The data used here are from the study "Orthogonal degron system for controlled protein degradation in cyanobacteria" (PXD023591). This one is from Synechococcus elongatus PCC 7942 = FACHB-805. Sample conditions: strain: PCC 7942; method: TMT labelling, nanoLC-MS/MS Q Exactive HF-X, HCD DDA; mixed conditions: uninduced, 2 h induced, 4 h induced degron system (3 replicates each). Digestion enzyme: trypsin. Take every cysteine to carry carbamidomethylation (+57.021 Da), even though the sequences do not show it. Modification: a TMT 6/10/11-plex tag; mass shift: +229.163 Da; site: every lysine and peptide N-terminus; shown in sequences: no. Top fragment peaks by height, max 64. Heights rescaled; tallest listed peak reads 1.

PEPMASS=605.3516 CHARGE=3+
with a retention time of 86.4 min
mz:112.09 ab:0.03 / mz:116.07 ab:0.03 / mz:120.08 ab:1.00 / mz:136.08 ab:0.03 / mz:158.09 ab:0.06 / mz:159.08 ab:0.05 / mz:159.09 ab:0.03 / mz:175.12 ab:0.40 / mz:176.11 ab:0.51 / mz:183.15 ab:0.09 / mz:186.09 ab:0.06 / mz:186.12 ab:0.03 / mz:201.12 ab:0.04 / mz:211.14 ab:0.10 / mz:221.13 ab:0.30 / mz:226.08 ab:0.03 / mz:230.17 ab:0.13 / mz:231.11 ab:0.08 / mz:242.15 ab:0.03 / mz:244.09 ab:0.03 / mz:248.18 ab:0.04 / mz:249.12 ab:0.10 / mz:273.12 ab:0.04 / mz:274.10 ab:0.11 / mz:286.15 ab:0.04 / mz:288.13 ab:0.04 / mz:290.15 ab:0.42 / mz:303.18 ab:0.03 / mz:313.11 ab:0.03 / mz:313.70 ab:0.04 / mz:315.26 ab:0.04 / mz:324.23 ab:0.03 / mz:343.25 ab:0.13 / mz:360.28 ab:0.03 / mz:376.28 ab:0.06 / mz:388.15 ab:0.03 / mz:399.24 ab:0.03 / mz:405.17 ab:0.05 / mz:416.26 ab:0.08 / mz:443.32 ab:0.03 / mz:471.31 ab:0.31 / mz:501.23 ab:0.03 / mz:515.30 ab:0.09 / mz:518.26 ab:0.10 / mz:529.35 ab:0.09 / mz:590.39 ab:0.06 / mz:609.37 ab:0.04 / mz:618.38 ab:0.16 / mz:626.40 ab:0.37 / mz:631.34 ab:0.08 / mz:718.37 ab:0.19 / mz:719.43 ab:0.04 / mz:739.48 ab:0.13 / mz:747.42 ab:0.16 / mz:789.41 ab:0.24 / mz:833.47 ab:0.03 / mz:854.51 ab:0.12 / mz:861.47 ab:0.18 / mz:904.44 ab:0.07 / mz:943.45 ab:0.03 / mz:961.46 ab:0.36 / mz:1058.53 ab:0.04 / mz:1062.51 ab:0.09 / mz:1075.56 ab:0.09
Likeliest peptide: LQFENVDLPLLQR
Estimated confidence: 0.99
Precursor error: +1.6 ppm
Precursor neutral mass: 1813.033 Da
Ions assigned:
112.09 → immonium R-17
120.08 → immonium F
158.09 → y1-17
175.12 → y1
183.15 → internal LP-28
211.14 → internal LP
226.08 → internal EN-18
230.17 → cleaved tag
242.15 → internal LQ
244.09 → internal EN
286.15 → y2-17
303.18 → y2
313.70 → y5^2
315.26 → a1
324.23 → internal LPL
343.25 → b1
399.24 → y3-17
416.26 → y3
443.32 → a2
471.31 → b2
529.35 → y4
590.39 → a3
609.37 → y5-17
618.38 → b3
626.40 → y5
719.43 → a4
739.48 → y6
747.42 → b4
833.47 → a5
854.51 → y7
861.47 → b5
1058.53 → b7-17
1075.56 → b7